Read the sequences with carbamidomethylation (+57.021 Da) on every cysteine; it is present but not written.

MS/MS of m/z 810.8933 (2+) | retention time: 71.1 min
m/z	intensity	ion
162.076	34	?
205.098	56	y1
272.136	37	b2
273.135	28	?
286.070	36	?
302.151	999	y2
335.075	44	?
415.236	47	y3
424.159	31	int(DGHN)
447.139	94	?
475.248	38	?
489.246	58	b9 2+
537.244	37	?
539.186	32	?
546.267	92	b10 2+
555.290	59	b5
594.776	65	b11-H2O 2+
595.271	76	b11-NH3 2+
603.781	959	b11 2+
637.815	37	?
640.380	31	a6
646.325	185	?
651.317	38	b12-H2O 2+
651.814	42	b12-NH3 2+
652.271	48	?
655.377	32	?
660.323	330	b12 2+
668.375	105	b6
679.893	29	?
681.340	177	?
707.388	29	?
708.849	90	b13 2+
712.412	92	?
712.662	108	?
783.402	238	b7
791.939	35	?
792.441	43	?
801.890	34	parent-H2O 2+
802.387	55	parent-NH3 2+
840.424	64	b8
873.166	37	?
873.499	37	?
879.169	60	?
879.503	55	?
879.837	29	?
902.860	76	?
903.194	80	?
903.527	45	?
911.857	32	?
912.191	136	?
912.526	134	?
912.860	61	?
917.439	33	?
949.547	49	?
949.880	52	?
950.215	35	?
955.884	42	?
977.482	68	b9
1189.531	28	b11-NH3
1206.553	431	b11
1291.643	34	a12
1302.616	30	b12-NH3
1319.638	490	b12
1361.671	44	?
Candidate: RDSPVIDGHNDLPW - 99%
Modifications: none
Calculated mass: 1619.7692 Da
Backbone bonds with an ion: 10 of 13
Cleavage: one end was not made by the enzyme

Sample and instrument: The sample originates from Homo sapiens. Sample conditions: method: Orbitrap Fusion Lumos, chymotrypsin digest, EThcD. The proteins were cleaved with chymotrypsin. Fragmentation technique: HCD.